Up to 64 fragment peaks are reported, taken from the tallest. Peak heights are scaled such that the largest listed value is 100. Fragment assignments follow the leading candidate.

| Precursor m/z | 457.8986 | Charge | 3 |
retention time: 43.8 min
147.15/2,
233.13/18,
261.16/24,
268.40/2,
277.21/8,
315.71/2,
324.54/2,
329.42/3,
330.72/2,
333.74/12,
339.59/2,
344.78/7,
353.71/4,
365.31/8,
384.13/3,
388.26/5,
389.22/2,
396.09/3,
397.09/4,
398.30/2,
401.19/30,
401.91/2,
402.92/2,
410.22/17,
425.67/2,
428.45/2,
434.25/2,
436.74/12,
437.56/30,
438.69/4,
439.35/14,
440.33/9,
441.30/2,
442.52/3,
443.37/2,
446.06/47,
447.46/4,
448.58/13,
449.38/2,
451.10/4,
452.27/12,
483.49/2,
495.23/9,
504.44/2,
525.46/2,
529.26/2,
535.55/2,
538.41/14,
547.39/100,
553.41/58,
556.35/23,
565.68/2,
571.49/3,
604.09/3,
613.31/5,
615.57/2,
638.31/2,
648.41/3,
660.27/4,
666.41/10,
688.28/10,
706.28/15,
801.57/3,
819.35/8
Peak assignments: 365.31 is y3+ +AM(+15.99)K, 452.27 is y4+ +S, 553.41 is y5+ +T, 666.41 is y6+ +L, 333.74 is y6++, 556.35 is y11++, 261.16 is b2+ +FI, 706.28 is b7+, 353.71 is b7++, 819.35 is b8+ +L, 410.22 is b8++, 547.39 is y11-H2O++, 688.28 is b7-H2O+, 401.19 is b8-H2O++, 495.23 is b10-H2O++, 233.13 is a2+
Putative peptide: FIGADTTLTSAM(+15.99)K - 0.99
PTMs: oxidation on M12
Chemical formula: C59H98N14O21S
Theoretical neutral mass: 1370.6752 Da
Explained intensity: 58%
Cleavages seen: 5 of 12
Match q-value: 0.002
Order taken from the database: F1-I2, G3-T7, A11-K13

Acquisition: Sample conditions: organism: Lentimonas sp; material: cells; extract: soluble proteins, in-gel tryptic digest. The digest was prepared with trypsin. Mass spectrometer: LTQ Orbitrap. Fragmentation method: CID. Fragment tolerance: 0.5 m/z.